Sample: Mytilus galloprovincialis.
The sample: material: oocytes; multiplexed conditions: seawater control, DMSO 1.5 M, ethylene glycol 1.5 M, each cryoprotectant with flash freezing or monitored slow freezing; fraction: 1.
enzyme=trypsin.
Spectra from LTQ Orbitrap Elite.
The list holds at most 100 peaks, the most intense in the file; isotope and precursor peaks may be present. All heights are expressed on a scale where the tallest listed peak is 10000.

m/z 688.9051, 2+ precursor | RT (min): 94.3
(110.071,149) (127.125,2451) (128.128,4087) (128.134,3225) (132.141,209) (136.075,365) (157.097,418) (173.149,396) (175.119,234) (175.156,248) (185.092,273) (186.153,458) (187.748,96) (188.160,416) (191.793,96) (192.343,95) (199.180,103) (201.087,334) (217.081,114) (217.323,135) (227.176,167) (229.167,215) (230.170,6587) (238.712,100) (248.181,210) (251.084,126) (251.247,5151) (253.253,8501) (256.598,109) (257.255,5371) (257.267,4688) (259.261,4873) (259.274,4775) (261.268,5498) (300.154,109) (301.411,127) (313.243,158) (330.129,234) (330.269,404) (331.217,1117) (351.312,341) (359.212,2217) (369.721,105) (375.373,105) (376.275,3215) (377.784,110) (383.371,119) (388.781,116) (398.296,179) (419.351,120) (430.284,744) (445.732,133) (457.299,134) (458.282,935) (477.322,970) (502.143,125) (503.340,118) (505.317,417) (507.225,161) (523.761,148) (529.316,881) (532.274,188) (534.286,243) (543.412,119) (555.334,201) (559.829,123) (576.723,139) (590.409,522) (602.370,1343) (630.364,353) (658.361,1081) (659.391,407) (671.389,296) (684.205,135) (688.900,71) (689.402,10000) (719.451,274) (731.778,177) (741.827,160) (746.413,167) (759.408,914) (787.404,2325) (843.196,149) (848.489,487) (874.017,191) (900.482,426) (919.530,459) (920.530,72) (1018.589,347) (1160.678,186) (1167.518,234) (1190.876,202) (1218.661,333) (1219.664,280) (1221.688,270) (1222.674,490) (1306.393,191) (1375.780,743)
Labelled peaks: 127.125 is reporter ion; 128.128 is reporter ion; 128.134 is reporter ion; 230.170 is intact tag; 300.154 is int. VAE; 330.129 is int. AEE; 331.217 is a1+; 359.212 is b1+; 376.275 is y1+; 430.284 is a2+; 458.282 is b2+; 477.322 is y2+; 529.316 is b3+; 590.409 is y3+; 630.364 is a4+; 658.361 is b4+; 688.900 is parent++; 719.451 is y4+; 759.408 is a5+; 787.404 is b5+; 848.489 is y5+; 900.482 is b6+; 919.530 is y6+; 920.530 is y6+ 13C; 1018.589 is y7+
Best candidate: [+229.1629]-EVAEEITK[+229.1629]
Conf.: 99%
Alternatives: none found
Molecular formula: C55[13C]8H107N11[15N]2O20
Bond coverage: 7 of 7
Protein: Uncharacterized protein (MGAL_10B010576, A0A8B6FXI8)
Residues: 120-127
Taxon: Mytilus galloprovincialis
Observed mass: 1375.796 Da
Order taken from the database: none